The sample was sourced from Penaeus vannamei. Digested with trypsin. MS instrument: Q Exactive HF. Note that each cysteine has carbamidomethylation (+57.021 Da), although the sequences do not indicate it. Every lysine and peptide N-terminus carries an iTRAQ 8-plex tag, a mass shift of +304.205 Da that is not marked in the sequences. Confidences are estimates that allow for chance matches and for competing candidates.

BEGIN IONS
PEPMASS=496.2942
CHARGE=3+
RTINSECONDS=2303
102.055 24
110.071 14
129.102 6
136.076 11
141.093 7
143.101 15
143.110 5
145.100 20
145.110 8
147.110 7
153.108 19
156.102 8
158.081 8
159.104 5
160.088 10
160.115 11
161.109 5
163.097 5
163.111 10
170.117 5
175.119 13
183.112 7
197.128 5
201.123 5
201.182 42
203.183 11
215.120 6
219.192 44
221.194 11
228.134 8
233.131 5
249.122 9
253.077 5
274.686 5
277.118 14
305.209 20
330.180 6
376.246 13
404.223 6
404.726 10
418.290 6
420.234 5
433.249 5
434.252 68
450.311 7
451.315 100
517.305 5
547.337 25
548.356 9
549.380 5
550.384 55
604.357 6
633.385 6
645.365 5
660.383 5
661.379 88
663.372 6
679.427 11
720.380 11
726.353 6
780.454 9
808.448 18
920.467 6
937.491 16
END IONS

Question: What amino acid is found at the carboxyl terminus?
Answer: That is lysine (K).

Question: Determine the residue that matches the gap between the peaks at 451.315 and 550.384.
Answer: The gap is 99.069, which matches valine (V), residue mass 99.068.

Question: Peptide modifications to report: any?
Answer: None to report.

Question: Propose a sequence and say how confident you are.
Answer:
1) ELNFEVK: 99%

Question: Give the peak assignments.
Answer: y1 at 451.32; b3 at 661.38; b1 at 434.25; y2 at 550.38; b2 at 547.34; imm. E at 102.06; intact tag at 305.21; b4 at 808.45; b5 at 937.49; int(FE) at 277.12; y3 at 679.43; a4 at 780.45; int(FE-CO) at 249.12; int(LN) at 228.13; a3 at 633.39; b5-NH3 at 920.47
Further peaks fit a co-eluting peptide: YEELQITAGR [z=3] - y1 at 175.12; y4 at 404.22; y5 at 517.31; y6 at 645.37; b3 at 726.35